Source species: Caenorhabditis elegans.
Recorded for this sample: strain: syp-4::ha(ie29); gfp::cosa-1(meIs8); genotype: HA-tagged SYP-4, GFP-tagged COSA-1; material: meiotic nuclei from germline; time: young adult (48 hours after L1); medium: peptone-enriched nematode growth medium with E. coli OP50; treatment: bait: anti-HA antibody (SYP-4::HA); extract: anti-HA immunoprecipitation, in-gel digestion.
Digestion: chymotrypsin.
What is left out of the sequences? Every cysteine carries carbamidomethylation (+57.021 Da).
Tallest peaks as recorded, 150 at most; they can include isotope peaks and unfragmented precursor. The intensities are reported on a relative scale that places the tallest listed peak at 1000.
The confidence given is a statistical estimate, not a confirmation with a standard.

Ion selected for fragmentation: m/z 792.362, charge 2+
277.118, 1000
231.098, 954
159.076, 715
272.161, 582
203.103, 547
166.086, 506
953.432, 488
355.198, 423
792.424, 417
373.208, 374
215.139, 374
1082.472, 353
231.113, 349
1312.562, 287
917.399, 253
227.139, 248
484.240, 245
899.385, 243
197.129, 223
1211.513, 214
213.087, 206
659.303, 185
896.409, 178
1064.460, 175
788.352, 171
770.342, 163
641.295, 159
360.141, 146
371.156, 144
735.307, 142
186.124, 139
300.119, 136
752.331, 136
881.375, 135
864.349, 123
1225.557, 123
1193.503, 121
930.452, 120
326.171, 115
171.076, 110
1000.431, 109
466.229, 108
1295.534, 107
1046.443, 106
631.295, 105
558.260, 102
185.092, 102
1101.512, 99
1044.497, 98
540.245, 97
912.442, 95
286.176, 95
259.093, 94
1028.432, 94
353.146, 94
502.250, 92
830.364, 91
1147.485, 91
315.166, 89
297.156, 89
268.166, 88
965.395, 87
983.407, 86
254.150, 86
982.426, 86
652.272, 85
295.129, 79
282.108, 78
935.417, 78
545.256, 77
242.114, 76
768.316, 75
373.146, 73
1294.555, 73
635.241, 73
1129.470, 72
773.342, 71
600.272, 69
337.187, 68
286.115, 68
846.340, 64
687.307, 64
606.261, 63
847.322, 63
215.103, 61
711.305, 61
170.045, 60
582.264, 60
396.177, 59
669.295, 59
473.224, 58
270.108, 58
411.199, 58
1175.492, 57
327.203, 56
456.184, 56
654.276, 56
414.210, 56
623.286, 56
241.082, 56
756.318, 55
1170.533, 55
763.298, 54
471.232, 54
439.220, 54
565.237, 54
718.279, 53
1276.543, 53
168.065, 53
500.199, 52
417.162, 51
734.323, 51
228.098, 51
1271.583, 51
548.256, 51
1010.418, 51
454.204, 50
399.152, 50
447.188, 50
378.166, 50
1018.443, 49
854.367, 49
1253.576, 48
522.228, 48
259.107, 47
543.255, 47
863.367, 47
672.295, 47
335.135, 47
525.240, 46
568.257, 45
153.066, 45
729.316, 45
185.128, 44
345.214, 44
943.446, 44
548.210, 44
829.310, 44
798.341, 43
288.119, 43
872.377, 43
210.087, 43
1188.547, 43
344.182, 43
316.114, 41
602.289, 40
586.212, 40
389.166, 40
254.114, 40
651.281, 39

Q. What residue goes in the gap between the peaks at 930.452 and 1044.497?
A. Difference 114.045, in line with asparagine (N) (residue mass 114.043).

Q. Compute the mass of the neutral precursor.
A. 1582.709 Da, obtained as 2 × (m/z − 1.00728).

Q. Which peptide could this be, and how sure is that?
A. SALTEEGKNNGSTEF
Chance of being right: 99%

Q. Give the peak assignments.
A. 159.076 b2 | 166.086 y1 | 185.128 int(AL) | 186.124 int(GK) | 197.129 int(LT-H2O) | 203.103 int(TE-CO) | 213.087 int(TE-H2O) | 215.139 int(LT) | 231.098 int(TE) | 241.082 int(EE-H2O) | 254.150 b3-H2O | 259.093 int(EE) | 268.166 int(ALT-H2O) | 272.161 b3 | 277.118 y2-H2O | 286.115 int(NNG) | 286.176 int(ALT) | 295.129 y2 | 297.156 int(EGK-H2O) | 315.166 int(EGK) | 316.114 int(EEG) | 326.171 int(LTE-H2O) | 344.182 int(LTE) | 345.214 a4 | 355.198 b4-H2O | 360.141 int(TEE) | 373.146 int(NNGS) | 373.208 b4 | 378.166 y3-H2O | 396.177 y3 | 414.210 int(GKNN) | 417.162 int(TEEG) | 473.224 int(LTEE) | 484.240 b5-H2O | 502.250 b5 | 606.261 y11++ | 631.295 b6 | 654.276 y6 | 768.316 y7 | 896.409 y8 | 912.442 b9-H2O | 930.452 b9 | 935.417 y9-H2O | 953.432 y9 | 1044.497 b10 | 1064.460 y10-H2O | 1082.472 y10 | 1101.512 b11 | 1170.533 b12-H2O | 1188.547 b12 | 1193.503 y11-H2O | 1211.513 y11 | 1271.583 b13-H2O | 1294.555 y12-H2O | 1295.534 y12-NH3 | 1312.562 y12

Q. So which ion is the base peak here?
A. m/z 277.118 = y2-H2O; the last 2 residues (EF), charge 1+ after loss of water.

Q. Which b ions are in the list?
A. b2, b3, b4, b5, b6, b9, b10, b11 and b12.

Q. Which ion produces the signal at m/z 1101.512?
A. Ion b11 is the peak at m/z 1101.512: the first 11 residues (SALTEEGKNNG), charge 1+.